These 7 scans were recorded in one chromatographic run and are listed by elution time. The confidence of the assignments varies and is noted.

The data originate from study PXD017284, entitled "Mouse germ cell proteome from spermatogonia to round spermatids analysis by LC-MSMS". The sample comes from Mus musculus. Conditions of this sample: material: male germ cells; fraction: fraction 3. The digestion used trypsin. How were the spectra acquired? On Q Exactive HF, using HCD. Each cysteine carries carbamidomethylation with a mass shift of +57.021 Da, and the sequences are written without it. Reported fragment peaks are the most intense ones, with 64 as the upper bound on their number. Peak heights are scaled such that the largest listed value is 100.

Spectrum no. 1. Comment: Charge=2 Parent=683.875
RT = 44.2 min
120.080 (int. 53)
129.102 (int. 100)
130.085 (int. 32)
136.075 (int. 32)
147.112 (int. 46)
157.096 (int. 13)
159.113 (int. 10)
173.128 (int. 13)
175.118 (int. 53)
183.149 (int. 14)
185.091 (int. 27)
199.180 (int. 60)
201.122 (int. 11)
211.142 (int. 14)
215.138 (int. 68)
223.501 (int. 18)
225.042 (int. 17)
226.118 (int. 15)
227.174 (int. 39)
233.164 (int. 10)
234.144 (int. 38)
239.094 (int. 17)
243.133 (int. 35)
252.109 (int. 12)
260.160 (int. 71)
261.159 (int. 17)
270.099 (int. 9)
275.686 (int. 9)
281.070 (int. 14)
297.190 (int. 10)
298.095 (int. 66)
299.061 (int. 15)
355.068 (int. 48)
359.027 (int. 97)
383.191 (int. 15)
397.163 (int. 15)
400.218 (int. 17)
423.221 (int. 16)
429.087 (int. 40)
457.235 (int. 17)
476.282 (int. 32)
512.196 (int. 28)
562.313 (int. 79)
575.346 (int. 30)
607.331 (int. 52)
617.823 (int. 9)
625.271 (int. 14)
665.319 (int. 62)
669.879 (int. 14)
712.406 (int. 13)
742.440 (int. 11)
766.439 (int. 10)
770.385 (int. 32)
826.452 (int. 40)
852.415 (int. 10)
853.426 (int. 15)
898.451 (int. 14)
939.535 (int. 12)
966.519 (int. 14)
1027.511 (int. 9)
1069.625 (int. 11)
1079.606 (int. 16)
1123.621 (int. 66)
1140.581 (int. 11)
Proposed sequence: IEPSINHVLSTR with an M+1 precursor (99%)
Elemental formula: C59H100N18O19 | Source protein: Mitotic checkpoint serine/threonine-protein kinase BUB1 beta (Bub1b, Q9Z1S0) | Precursor neutral mass: 1365.735 Da (M+1 peak) | Stretches of unproven order: I1-E2, P3-S4, L9-T11
Peak labels:
| m/z | ion |
|---|---|
| 175.118 | y1 +R |
| 476.282 | y4 +LST |
| 575.346 | y5 +V |
| 712.406 | y6 +H |
| 826.452 | y7 +N |
| 939.535 | y8 +I |
| 1123.621 | y10 +PS |
| 562.313 | y10 2+ |
| 243.133 | b2 +IE |
| 215.138 | a2 |

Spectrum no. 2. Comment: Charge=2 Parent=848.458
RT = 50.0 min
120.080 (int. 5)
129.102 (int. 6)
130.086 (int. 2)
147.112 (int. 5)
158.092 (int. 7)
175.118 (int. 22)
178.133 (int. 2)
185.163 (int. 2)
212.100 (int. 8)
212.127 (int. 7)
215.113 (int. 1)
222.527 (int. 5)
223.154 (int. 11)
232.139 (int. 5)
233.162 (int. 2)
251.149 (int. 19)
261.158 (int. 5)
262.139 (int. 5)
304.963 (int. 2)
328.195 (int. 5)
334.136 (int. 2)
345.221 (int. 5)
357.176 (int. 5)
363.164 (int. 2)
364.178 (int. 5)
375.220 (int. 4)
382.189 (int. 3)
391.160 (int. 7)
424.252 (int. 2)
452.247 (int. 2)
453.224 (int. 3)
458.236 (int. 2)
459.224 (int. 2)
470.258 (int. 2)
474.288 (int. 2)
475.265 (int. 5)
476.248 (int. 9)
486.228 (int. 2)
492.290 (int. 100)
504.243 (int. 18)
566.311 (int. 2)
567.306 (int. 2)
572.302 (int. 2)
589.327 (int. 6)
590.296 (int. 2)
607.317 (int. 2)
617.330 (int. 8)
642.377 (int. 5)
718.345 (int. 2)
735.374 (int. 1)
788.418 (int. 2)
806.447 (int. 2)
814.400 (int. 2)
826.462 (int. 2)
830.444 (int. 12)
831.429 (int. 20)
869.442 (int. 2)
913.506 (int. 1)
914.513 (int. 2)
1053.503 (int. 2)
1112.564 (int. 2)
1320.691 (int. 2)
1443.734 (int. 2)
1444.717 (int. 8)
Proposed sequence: HLMALQSSPSPAVLDK with an M+2 precursor (80%); else HLMALQ[Deamidated]SSPSPAVLDK with an M+1 precursor (10%)
Precursor neutral mass: 1694.901 Da (M+2 peak)
Peak labels (best match):
| m/z | ion |
|---|---|
| 147.112 | y1 +K |
| 262.139 | y2 +D |
| 375.220 | y3 +L |
| 474.288 | y4 +V |
| 642.377 | y6 +PA |
| 826.462 | y8 +PS |
| 913.506 | y9 +S |
| 1443.734 | y14 |
| 251.149 | b2 +HL |
| 382.189 | b3 +M |
| 453.224 | b4 +A |
| 566.311 | b5 +L |
| 129.102 | y1-H2O |
| 130.086 | y1-NH3 |
| 364.178 | b3-H2O |
| 223.154 | a2 |
| 914.513 | y9 isotope |

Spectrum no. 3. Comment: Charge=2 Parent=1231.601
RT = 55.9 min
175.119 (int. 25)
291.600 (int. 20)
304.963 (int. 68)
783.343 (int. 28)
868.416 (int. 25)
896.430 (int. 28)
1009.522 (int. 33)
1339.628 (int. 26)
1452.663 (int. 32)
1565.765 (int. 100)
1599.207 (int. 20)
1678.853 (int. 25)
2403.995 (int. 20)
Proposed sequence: FGPDTQHLILNENCPSVHNLR with an M+1 precursor (90%)
Elemental formula: C106H165N33O33S | Source protein: Zinc phosphodiesterase ELAC protein 2 (Elac2, Q80Y81) | Precursor neutral mass: 2461.187 Da (M+1 peak) | Stretches of unproven order: F1-H7, N11-L20
Peak labels:
| m/z | ion |
|---|---|
| 175.119 | y1 +R |
| 1339.628 | y11 |
| 1565.765 | y13 +IL |
| 1678.853 | y14 +L |
| 783.343 | b7 |
| 896.430 | b8 +L |
| 1009.522 | b9 +I |

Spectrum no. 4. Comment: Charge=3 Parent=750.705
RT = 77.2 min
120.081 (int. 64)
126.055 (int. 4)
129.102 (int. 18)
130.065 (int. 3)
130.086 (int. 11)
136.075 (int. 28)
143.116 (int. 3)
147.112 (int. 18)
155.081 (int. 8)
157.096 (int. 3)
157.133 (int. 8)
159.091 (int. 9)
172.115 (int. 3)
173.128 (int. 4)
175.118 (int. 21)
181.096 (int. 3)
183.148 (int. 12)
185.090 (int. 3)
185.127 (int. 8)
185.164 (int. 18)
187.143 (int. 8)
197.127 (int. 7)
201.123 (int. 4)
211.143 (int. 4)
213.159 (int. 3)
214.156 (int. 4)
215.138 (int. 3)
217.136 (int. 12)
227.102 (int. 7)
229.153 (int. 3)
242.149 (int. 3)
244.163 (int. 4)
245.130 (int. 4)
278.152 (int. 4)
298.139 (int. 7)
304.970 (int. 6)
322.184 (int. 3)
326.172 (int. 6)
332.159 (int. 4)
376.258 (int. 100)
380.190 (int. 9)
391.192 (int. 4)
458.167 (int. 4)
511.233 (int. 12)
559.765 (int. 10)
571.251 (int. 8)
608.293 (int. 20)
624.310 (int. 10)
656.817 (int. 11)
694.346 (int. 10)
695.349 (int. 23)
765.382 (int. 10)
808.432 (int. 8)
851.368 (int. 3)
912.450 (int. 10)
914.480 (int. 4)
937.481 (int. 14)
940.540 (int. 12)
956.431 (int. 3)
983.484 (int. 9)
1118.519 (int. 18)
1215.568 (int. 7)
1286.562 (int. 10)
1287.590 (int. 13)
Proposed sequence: ELHMLAIEPPPGITCWQEK with an M+1 precursor (98%)
Elemental formula: C101H157N25O29S2 | Source protein: Ubiquitin-conjugating enzyme E2 T (Ube2t, Q9CQ37) | Precursor neutral mass: 2249.093 Da (M+1 peak) | Stretches of unproven order: E1-H3, P11-I13, T14-E18
Peak labels:
| m/z | ion |
|---|---|
| 147.112 | y1 +K |
| 851.368 | y6 |
| 1118.519 | y9 +PGI |
| 559.765 | y9 2+ |
| 1215.568 | y10 +P |
| 608.293 | y10 2+ |
| 656.817 | y11 2+ +P |
| 380.190 | b3 +ELH |
| 511.233 | b4 +M |
| 624.310 | b5 +L |
| 695.349 | b6 +A |
| 808.432 | b7 +I |
| 937.481 | b8 +E |
| 129.102 | y1-H2O |
| 130.086 | y1-NH3 |
| 130.065 | y2-NH3 2+ |
| 215.138 | a2 |
| 159.091 | immonium W |

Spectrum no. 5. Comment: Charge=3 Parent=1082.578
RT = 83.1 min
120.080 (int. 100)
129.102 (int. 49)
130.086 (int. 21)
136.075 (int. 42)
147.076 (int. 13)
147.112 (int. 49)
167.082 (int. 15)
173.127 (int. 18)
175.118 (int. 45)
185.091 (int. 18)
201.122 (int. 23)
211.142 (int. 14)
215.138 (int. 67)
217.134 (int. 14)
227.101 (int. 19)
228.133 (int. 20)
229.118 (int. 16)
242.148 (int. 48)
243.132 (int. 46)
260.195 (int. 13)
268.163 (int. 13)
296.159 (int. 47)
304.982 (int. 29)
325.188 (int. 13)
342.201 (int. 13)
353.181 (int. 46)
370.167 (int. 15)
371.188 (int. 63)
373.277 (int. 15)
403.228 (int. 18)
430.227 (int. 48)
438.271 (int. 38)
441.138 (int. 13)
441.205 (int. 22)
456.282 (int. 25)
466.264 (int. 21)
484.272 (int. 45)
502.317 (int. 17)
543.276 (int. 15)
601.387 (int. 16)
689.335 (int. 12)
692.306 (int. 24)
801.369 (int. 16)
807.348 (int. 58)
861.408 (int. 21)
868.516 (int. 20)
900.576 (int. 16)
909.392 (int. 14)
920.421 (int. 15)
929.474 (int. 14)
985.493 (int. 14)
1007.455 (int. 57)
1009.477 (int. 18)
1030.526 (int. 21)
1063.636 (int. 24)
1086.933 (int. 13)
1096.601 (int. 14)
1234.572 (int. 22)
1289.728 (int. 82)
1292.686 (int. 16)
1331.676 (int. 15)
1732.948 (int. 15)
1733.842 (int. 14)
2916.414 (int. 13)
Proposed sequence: ELAGIVGSLNSENKVDLTNPEYTVVVEIIK with an M+2 precursor (45%); else ELAGIVGSLNSEN[Deamidated]KVDLTNPEYTVVVEIIK with an M+1 precursor (20%); else ELAGIVGSLN[Deamidated]SENKVDLTNPEYTVVVEIIK with an M+1 precursor (15%); else ELAGIVGSLNSENKVDLTN[Deamidated]PEYTVVVEIIK with an M+1 precursor (5%)
Source protein: THUMP domain-containing protein 1 (Thumpd1, Q99J36) | Precursor neutral mass: 3244.712 Da (M+2 peak)
Peak labels (best match):
| m/z | ion |
|---|---|
| 147.112 | y1 +K |
| 260.195 | y2 +I |
| 373.277 | y3 +I |
| 502.317 | y4 +E |
| 601.387 | y5 +V |
| 900.576 | y8 +TVV |
| 1063.636 | y9 +Y |
| 1289.728 | y11 +PE |
| 1732.948 | y15 |
| 243.132 | b2 +EL |
| 371.188 | b4 +AG |
| 484.272 | b5 +I |
| 129.102 | y1-H2O |
| 130.086 | y1-NH3 |
| 296.159 | b3-H2O |
| 353.181 | b4-H2O |
| 466.264 | b5-H2O |
| 215.138 | a2 |
| 242.148 | internal-LAG |
| 342.201 | internal-VEI |
| 136.075 | immonium Y |

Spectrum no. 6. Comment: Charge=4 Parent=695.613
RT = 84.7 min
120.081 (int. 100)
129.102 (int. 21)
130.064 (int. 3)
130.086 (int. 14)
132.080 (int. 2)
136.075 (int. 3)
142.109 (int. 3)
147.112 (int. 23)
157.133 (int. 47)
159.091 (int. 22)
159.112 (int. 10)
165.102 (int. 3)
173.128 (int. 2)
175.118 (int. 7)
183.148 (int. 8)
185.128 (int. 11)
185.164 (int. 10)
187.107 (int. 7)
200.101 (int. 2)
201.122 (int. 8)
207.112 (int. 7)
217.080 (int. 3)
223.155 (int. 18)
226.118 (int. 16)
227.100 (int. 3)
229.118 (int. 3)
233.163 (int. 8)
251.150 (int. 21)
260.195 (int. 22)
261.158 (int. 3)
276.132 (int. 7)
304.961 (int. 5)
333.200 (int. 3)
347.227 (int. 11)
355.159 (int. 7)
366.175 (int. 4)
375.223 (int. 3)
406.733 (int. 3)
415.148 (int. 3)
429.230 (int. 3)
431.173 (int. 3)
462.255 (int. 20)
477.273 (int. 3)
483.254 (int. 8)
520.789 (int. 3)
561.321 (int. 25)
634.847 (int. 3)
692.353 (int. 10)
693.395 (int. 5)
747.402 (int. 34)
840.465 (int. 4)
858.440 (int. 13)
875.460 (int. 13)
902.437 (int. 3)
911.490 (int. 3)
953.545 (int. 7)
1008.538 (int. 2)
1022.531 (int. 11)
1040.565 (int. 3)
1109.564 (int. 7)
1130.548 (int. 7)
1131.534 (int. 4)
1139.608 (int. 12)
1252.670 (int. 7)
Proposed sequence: AIPQEKPIFLSVEDTSFQWVDSLK with an M+2 precursor (90%)
Elemental formula: C129H197N29O39 | Source protein: Fatty acid synthase (Fasn, P19096) | Precursor neutral mass: 2778.423 Da (M+2 peak) | Stretches of unproven order: A1-I2, P3-T15
Peak labels:
| m/z | ion |
|---|---|
| 147.112 | y1 +K |
| 260.195 | y2 +L |
| 347.227 | y3 +S |
| 462.255 | y4 +D |
| 561.321 | y5 +V |
| 747.402 | y6 +W |
| 875.460 | y7 +Q |
| 1022.531 | y8 +F |
| 1109.564 | y9 +S |
| 185.128 | b2 +AI |
| 129.102 | y1-H2O |
| 130.086 | y1-NH3 |
| 858.440 | y7-NH3 |
| 429.230 | y7-H2O 2+ |
| 157.133 | a2 |
| 159.112 | internal-SV-CO |
| 173.128 | internal-LS-CO |
| 187.107 | internal-SV |
| 201.122 | internal-LS |
| 217.080 | internal-DT |
| 226.118 | internal-PQ |
| 229.118 | internal-VE |
| 233.163 | internal-IF-CO |
| 261.158 | internal-IF |
| 276.132 | internal-FQ |
| 355.159 | internal-PQE |
| 431.173 | internal-SVED |
| 483.254 | internal-PQEK |
| 693.395 | internal-PQEKPI |
| 120.081 | immonium F |
| 159.091 | immonium W |

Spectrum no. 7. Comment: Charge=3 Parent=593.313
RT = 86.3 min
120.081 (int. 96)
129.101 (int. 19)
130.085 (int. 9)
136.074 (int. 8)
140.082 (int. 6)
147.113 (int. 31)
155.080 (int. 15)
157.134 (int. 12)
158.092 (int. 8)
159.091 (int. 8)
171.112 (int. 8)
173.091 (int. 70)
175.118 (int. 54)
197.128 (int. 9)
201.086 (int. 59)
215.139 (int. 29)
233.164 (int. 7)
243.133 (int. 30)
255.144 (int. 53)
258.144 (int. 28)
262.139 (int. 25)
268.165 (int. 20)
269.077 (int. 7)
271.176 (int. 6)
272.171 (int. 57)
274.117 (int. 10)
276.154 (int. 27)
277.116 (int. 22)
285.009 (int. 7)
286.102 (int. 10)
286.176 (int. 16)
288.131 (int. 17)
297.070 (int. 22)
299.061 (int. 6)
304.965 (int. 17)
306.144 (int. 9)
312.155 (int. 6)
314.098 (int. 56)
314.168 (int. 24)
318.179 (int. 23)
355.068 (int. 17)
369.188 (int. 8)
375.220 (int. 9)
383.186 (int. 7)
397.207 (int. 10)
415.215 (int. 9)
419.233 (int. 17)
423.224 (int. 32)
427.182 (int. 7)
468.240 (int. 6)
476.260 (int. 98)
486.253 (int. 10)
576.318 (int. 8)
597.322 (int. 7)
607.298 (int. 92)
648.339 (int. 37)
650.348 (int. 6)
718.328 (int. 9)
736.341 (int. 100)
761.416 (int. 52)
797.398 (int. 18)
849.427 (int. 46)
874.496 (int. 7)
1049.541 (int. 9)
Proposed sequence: AELTALESLIEMGFPR with an M+1 precursor (90%)
Elemental formula: C79H129N19O25S | Source protein: UBX domain-containing protein 1 (Ubxn1, Q922Y1) | Precursor neutral mass: 1776.917 Da (M+1 peak) | Stretches of unproven order: A1-E2, L6-E7, S8-L9
Peak labels:
| m/z | ion |
|---|---|
| 175.118 | y1 +R |
| 272.171 | y2 +P |
| 419.233 | y3 +F |
| 476.260 | y4 +G |
| 607.298 | y5 +M |
| 736.341 | y6 +E |
| 849.427 | y7 +I |
| 1049.541 | y9 +SL |
| 201.086 | b2 +AE |
| 314.168 | b3 +L |
| 415.215 | b4 +T |
| 486.253 | b5 +A |
| 158.092 | y1-NH3 |
| 255.144 | y2-NH3 |
| 718.328 | y6-H2O |
| 397.207 | b4-H2O |
| 468.240 | b5-H2O |
| 797.398 | b8-H2O |
| 173.091 | a2 |
| 286.176 | a3 |
| 197.128 | internal-LT-H2O |
| 215.139 | internal-LT |
| 243.133 | internal-EL |
| 120.081 | immonium F |